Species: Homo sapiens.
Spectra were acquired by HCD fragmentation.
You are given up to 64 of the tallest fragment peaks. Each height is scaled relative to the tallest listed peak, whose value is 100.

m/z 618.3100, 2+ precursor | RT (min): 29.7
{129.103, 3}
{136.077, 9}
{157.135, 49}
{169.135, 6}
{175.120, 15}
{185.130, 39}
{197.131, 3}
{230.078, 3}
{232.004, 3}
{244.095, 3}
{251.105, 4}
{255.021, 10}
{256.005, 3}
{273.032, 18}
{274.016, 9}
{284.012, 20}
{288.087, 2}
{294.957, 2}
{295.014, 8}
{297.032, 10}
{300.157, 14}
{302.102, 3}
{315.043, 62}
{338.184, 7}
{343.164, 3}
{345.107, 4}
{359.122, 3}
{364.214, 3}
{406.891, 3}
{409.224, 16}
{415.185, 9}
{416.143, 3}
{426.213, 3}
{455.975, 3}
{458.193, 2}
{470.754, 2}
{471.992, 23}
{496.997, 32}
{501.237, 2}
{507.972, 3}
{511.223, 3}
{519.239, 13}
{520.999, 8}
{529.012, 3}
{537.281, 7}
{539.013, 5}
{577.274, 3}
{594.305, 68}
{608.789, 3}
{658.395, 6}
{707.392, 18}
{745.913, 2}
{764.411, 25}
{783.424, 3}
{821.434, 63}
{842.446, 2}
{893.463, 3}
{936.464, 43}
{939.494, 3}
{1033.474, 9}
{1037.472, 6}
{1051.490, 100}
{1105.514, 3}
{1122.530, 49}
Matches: {"IADN[+0.9840]GGLGQAYR": "99%"}
Modified residues: deamidation on N4
Monoisotopic mass: 1234.5942 Da
Precursor neutral mass: 1234.605 Da
Peaks accounted for: imm. Y 136.077; a(2) 157.135; y(1) 175.120; b(2) 185.130; internal N[+0.9840]GG 230.078; internal DN[+0.9840]G 288.087; b(3) 300.157; internal ADN[+0.9840] 302.102; y(2) 338.184; internal N[+0.9840]GGL 343.164; internal DN[+0.9840]GG 345.107; internal ADN[+0.9840]G 359.122; y(3) 409.224; b(4) 415.185; b(6)-H2O 511.223; y(4) 537.281; y(5)-NH3 577.274; y(5) 594.305; y(6) 707.392; y(7) 764.411; y(8) 821.434; y(9) 936.464; y(10)-H2O 1033.474; y(10) 1051.490; y(11)-NH3 1105.514; y(11) 1122.530